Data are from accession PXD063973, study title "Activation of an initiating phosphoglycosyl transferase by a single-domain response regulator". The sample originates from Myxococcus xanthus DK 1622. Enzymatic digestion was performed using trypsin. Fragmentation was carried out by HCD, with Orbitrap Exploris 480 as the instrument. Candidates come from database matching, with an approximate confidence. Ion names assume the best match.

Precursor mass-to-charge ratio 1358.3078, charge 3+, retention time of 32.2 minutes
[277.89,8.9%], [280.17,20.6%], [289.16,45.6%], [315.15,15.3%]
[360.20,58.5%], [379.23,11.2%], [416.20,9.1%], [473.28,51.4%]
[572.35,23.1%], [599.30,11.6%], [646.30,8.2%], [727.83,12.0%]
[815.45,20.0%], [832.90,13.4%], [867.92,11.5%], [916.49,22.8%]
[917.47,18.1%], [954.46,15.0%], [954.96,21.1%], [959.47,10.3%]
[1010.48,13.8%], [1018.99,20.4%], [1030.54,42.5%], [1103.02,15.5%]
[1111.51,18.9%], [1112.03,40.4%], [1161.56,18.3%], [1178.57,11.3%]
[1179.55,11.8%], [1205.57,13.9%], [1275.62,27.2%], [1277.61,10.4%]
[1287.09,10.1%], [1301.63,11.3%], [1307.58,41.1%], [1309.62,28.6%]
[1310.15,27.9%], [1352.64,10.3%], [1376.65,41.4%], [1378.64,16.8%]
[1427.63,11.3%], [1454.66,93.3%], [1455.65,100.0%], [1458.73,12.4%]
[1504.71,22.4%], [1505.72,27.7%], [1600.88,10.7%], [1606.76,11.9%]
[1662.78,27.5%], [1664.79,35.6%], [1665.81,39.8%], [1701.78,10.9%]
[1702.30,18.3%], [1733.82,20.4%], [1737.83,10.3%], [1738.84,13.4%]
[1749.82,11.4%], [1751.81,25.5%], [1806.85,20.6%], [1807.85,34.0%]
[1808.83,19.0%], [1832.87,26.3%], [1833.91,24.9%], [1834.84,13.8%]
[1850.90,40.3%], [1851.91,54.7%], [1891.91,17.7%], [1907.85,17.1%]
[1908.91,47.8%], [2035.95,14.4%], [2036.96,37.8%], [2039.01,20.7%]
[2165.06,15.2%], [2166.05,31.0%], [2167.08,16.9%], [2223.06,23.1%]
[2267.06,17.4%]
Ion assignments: 289.16 [y2] | 360.20 [y3] | 473.28 [y4] | 572.35 [y5] | 815.45 [y7] | 916.49 [y8] | 1030.54 [y9] | 1161.56 [y10] | 1275.62 [y11] | 1376.65 [y12] | 1504.71 [y13] | 1662.78 [y15] | 1749.82 [y16] | 1806.85 [y17] | 1907.85 [y18] | 954.46 [y18²⁺] | 2035.95 [y19] | 1111.51 [y20²⁺] | 1309.62 [y24²⁺] | 1701.78 [y31²⁺] | 599.30 [b6] | 1307.58 [b13] | 1454.66 [b14] | 727.83 [b14²⁺] | 1664.79 [b16] | 832.90 [b16²⁺] | 1751.81 [b17] | 1850.90 [b18] | 2036.96 [b19] | 1018.99 [b19²⁺] | 2165.06 [b20] | 1205.57 [b23²⁺] | 1103.02 [y20-NH3²⁺] | 1834.84 [y34-NH3²⁺] | 1733.82 [b17-H2O] | 867.92 [b17-NH3²⁺] | 1832.87 [b18-H2O] | 1010.48 [b19-NH3²⁺] | 315.15 [internal-WQ] | 954.96 [y18²⁺ M+1] | 1505.72 [y13 M+1] | 1807.85 [y17 M+1] | 1851.91 [b18 M+1] | 2166.05 [b20 M+1]
Sequence: AADEVLAGQHDAEFPLSVWQTGSGTQTNMNTNEVLANR with an M+1 precursor [0.90]
Intensity explained: 64% | From protein: Fumarate hydratase class II (fumC, P95331) | Residues: 78-115 | Measured neutral mass: 4071.902 Da (M+1 peak)